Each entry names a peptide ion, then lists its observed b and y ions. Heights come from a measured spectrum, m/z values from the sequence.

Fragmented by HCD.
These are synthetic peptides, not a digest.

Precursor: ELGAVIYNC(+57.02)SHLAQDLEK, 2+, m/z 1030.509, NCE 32
147.11/21.11 "y1"
243.13/17.05 "b2"
300.16/20.56 "b3"
371.19/63.96 "b4"
470.26/74.66 "b5"
504.27/18.47 "y4"
657.81/18.13 "y11^2+"
703.36/40.62 "y6"
739.34/42.33 "y12^2+"
795.88/38.21 "y13^2+"
816.45/45.14 "y7"
845.42/35.94 "y14^2+"
909.45/16.43 "y16^2+"
953.51/13.98 "y8"
1040.54/12.90 "y9"
1200.57/22.83 "y10"
1314.61/45.48 "y11"
1477.67/100.00 "y12"
1590.76/60.25 "y13"

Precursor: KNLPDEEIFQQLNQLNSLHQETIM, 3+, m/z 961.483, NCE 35
150.06/60.01 "y1"
243.15/10.75 "b2"
263.14/47.31 "y2"
356.23/62.70 "b3"
413.70/5.87 "b7^2+"
470.24/7.67 "b8^2+"
543.78/10.69 "b9^2+"
568.31/20.04 "b5"
607.81/11.33 "b10^2+"
671.84/31.96 "b11^2+"
697.35/21.61 "b6"
728.38/14.04 "b12^2+"
758.35/29.69 "y6"
826.39/72.95 "b7"
849.43/16.70 "b14^2+"
871.43/9.18 "y7"
939.48/100.00 "b8"
958.47/11.21 "y8"
1072.51/14.49 "y9"
1086.55/39.72 "b9"
1185.59/9.95 "y10"
1214.61/25.73 "b10"
1215.58/16.49 "y20^2+"
1310.65/6.67 "b22^2+"
1342.66/17.59 "b11"
1427.69/6.46 "y12"

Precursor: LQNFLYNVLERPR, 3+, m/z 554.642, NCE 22
214.64/0.37 "y3^2+"
242.15/23.27 "b2"
272.17/0.16 "y2"
279.16/0.15 "y4^2+"
335.70/0.23 "y5^2+"
356.19/2.84 "b3"
385.24/0.17 "y6^2+"
428.27/0.42 "y3"
442.26/1.33 "y7^2+"
503.26/1.49 "b4"
523.79/8.04 "y8^2+"
580.33/11.75 "y9^2+"
616.35/0.51 "b5"
653.87/14.73 "y10^2+"
710.89/100.00 "y11^2+"
774.92/10.23 "y12^2+"

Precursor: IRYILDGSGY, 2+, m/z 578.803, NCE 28
182.08/94.63 "y1"
239.10/100.00 "y2"
270.19/7.16 "b2"
326.13/11.61 "y3"
330.22/1.27 "b5^2+"
383.16/6.67 "y4"
387.73/4.75 "b6^2+"
416.24/3.19 "b7^2+"
433.26/4.94 "b3"
459.76/2.01 "b8^2+"
488.27/2.85 "b9^2+"
498.18/7.98 "y5"
546.34/35.77 "b4"
611.27/9.90 "y6"
659.42/50.73 "b5"
774.45/55.86 "b6"
831.47/36.04 "b7"
887.41/1.97 "y8"
918.50/86.62 "b8"
975.53/95.21 "b9"
1043.52/2.61 "y9"

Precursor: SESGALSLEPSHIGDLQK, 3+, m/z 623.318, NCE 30
147.11/38.53 "y1"
217.08/100.00 "b2"
275.17/7.66 "y2"
304.11/11.57 "b3"
388.26/17.64 "y3"
432.17/8.62 "b5"
497.77/59.67 "y9^2+"
503.28/5.58 "y4"
560.30/17.74 "y5"
562.29/7.12 "y10^2+"
618.83/17.82 "y11^2+"
662.35/82.96 "y12^2+"
673.39/15.08 "y6"
718.89/58.54 "y13^2+"
754.41/17.87 "y14^2+"
782.92/27.86 "y15^2+"
826.44/70.95 "y16^2+"
897.48/7.97 "y8"
994.53/96.19 "y9"
1123.57/23.82 "y10"
1323.69/15.27 "y12"

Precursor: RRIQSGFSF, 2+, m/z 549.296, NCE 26
166.09/60.30 "y1"
253.12/95.17 "y2"
277.68/12.74 "b4^2+"
313.21/12.48 "b2"
321.20/12.26 "b5^2+"
349.71/7.92 "b6^2+"
423.24/33.76 "b7^2+"
426.29/6.88 "b3"
466.76/100.00 "b8^2+"
544.24/10.93 "y5"
672.30/9.50 "y6"
785.38/9.16 "y7"
845.47/9.48 "b7"
941.48/7.54 "y8"

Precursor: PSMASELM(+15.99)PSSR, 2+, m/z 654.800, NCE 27
175.12/6.10 "y1"
185.09/50.68 "b2"
262.15/2.61 "y2"
316.13/37.21 "b3"
349.18/1.54 "y3"
387.17/39.11 "b4"
446.24/80.03 "y4"
474.20/10.96 "b5"
562.76/6.66 "y10^2+"
593.27/33.20 "y5"
603.24/13.92 "b6"
606.27/2.46 "y11^2+"
706.36/37.04 "y6"
716.33/15.43 "b7"
835.40/35.57 "y7"
863.36/14.56 "b8"
922.43/100.00 "y8"
993.47/77.34 "y9"
1124.51/53.86 "y10"
1211.54/51.37 "y11"

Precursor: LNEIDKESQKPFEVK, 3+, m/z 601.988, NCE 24
147.11/17.05 "y1"
228.13/47.92 "b2"
246.18/64.45 "y2"
310.18/3.33 "y5^2+"
357.18/28.98 "b3"
374.22/1.43 "y6^2+"
375.22/1.26 "y3"
438.25/0.84 "y7^2+"
465.23/1.27 "b8^2+"
470.26/5.73 "b4"
481.77/12.73 "y8^2+"
522.29/1.26 "y4"
529.26/0.77 "b9^2+"
546.29/4.10 "y9^2+"
585.29/7.57 "b5"
593.31/9.17 "b10^2+"
610.34/22.96 "y10^2+"
619.34/43.55 "y5"
641.84/0.78 "b11^2+"
667.85/32.59 "y11^2+"
713.38/1.44 "b6"
724.39/51.17 "y12^2+"
747.44/4.39 "y6"
779.89/55.52 "b13^2+"
788.91/100.00 "y13^2+"
829.43/15.94 "b14^2+"
842.43/10.51 "b7"
845.94/65.82 "y14^2+"
875.50/1.37 "y7"
929.46/2.18 "b8"
962.53/2.62 "y8"
1057.52/8.25 "b9"
1091.57/1.35 "y9"
1185.61/2.03 "b10"

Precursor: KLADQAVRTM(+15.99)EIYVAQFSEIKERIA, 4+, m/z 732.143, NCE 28
203.14/10.25 "y2"
242.19/12.47 "b2"
359.24/7.78 "y3"
428.25/23.32 "b4"
473.27/20.91 "y8^2+"
488.28/19.35 "y4"
546.81/13.59 "y9^2+"
569.30/11.63 "b15^3+"
616.38/30.45 "y5"
630.32/8.15 "b11^2+"
646.35/10.75 "y11^2+"
686.87/21.62 "b12^2+"
695.89/10.63 "y12^2+"
729.46/23.05 "y6"
768.40/43.28 "b13^2+"
777.42/9.20 "y13^2+"
817.93/49.23 "b14^2+"
833.44/44.38 "y21^3+"
853.45/36.28 "b15^2+"
858.50/17.00 "y7"
871.78/13.78 "y22^3+"
895.46/100.00 "y23^3+"
898.48/9.66 "y15^2+"
917.48/36.52 "b16^2+"
933.16/75.86 "y24^3+"
945.54/33.04 "y8"
1092.60/30.11 "y9"

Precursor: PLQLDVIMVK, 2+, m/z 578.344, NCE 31
147.11/28.30 "y1"
211.14/53.27 "b2"
246.18/19.09 "y2"
339.20/46.58 "b3"
377.22/30.27 "y3"
452.29/8.05 "b4"
490.31/18.18 "y4"
529.82/1.60 "y9^2+"
567.31/14.79 "b5"
589.37/16.83 "y5"
666.38/17.19 "b6"
704.40/36.04 "y6"
779.47/20.73 "b7"
817.49/83.20 "y7"
910.51/12.21 "b8"
945.54/100.00 "y8"
1009.58/1.70 "b9"
1058.63/41.06 "y9"

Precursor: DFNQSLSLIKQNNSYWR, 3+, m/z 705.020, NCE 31
175.12/21.37 "y1"
263.10/38.50 "b2"
361.20/12.48 "y2"
377.15/21.86 "b3"
505.20/5.53 "b4"
524.26/16.17 "y3"
548.27/59.67 "y8^2+"
592.24/2.90 "b5"
604.81/29.44 "y9^2+"
611.29/25.10 "y4"
661.35/21.12 "y10^2+"
704.87/73.73 "y11^2+"
725.34/22.40 "y5"
761.41/50.68 "y12^2+"
804.93/100.00 "y13^2+"
839.38/52.54 "y6"
868.96/29.59 "y14^2+"
905.44/2.65 "b8"
925.98/56.35 "y15^2+"
967.44/93.12 "y7"
1095.53/82.13 "y8"
1208.62/28.98 "y9"
1321.70/9.53 "y10"
1408.73/14.97 "y11"
1521.82/3.76 "y12"

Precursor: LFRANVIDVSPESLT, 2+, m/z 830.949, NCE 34
120.07/4.11 "y1"
233.15/8.11 "y2"
261.16/1.77 "b2"
320.18/2.75 "y3"
407.75/1.49 "b7^2+"
417.26/7.68 "b3"
449.22/1.23 "y4"
465.26/14.45 "b8^2+"
488.30/2.13 "b4"
514.80/2.78 "b9^2+"
546.28/26.51 "y5"
558.31/6.63 "b10^2+"
602.34/7.68 "b5"
606.84/2.29 "b11^2+"
633.31/6.71 "y6"
671.36/0.80 "b12^2+"
701.41/17.69 "b6"
814.49/19.25 "b7"
929.52/100.00 "b8"
1028.59/29.05 "b9"
1115.62/66.80 "b10"
1212.67/0.30 "b11"
1341.72/9.53 "b12"
1400.74/3.95 "y13"
1428.75/5.39 "b13"